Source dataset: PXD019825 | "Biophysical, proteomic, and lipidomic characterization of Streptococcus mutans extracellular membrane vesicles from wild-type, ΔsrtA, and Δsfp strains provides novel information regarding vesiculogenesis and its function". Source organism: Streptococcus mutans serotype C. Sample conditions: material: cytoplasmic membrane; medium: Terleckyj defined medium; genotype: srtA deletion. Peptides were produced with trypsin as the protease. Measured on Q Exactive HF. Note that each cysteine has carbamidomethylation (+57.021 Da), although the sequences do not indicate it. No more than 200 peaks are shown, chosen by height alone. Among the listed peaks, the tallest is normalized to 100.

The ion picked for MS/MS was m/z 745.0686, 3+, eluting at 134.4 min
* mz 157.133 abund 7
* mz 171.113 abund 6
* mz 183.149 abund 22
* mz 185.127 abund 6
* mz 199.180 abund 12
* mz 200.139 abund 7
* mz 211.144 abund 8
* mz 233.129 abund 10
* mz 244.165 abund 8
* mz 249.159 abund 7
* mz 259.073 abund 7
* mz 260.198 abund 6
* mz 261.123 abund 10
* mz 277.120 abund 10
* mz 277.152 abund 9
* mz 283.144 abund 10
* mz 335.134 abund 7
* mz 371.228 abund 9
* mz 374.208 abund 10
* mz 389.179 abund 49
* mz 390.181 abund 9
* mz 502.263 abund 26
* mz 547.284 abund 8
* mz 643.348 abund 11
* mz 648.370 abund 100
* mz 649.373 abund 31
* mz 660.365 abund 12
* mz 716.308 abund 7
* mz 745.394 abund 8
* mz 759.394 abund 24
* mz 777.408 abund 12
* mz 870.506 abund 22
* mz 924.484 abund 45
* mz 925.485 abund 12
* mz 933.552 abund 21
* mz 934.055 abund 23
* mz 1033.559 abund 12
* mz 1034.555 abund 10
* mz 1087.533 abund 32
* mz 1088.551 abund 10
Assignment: LLGYNVPLYIYFEPYQLK, probability 90%
PTMs: none | Chemical formula: C112H161N21O27 | Calculated monoisotopic mass: 2232.1871 Da | Error: -1.4 ppm | Intensity explained: 80% | Backbone bonds with an ion: 8 of 17 | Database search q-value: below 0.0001 | Source protein: YpmS family protein (IGS65_005025, A0AAX1K0F2) | Position in protein: 100-117 | Organism: Streptococcus mutans | Residues whose order the peaks leave open: L1-V6, P7-L8, P14-Q16, L17-K18
Peak identities: 171.113 int. LG; 183.149 int. PL-CO; 199.180 a2; 211.144 int. PL; 233.129 int. PY-CO; 249.159 int. LY-CO; 260.198 y2; 261.123 int. PY; 277.152 int. LY; 335.134 int. GYN; 371.228 y3-NH3; 374.208 int. PLY; 389.179 int. PYQ; 390.181 int. PYQ 13C; 502.263 int. PYQL; 643.348 b6-NH3; 648.370 y5; 649.373 y5 13C; 660.365 b6; 759.394 y6-H2O; 777.408 y6; 870.506 b8; 924.484 y7; 925.485 y7 13C; 1033.559 b9; 1034.555 b9 13C; 1087.533 y8